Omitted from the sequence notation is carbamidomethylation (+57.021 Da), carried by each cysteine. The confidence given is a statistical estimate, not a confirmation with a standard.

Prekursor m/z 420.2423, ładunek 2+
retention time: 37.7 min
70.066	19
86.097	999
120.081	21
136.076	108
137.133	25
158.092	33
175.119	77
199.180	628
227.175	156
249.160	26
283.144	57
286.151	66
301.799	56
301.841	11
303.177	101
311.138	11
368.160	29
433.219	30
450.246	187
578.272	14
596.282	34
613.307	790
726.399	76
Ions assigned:
- y1, 175.119
- y3, 303.177
- y4, 450.246
- y5, 613.307
- y6, 726.399
- b2, 227.175
- y1-NH3, 158.092
- y3-NH3, 286.151
- y4-NH3, 433.219
- y5-NH3, 596.282
- a2, 199.180
- internal YF-CO, 283.144
- internal YF, 311.138
- internal YFG, 368.160
- imm. L/I, 86.097
- imm. F, 120.081
- imm. Y, 136.076
Likeliest peptide: IIYFGAR
How sure: 0.99
Mods: none | Elemental formula: C41H62N10O9 | Calculated monoisotopic mass: 838.4701 Da | Precursor mass error: -0.1 ppm | Matched intensity: 96% | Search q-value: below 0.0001 | Organism: Sordaria macrospora | Precursor neutral mass: 838.470 Da

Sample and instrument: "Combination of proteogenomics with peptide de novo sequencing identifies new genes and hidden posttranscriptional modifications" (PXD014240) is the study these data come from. The analysed material came from Sordaria macrospora. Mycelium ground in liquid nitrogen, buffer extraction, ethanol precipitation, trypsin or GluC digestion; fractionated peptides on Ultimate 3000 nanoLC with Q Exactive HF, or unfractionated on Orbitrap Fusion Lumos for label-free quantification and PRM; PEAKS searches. Recorded for this sample: strain: R19027 (wild type); genotype: wild type; genome: PRJNA391581; material: mycelium; time: 7 days; medium: BMM liquid medium; method: trypsin digestion, pH 8. Proteins were digested with trypsin.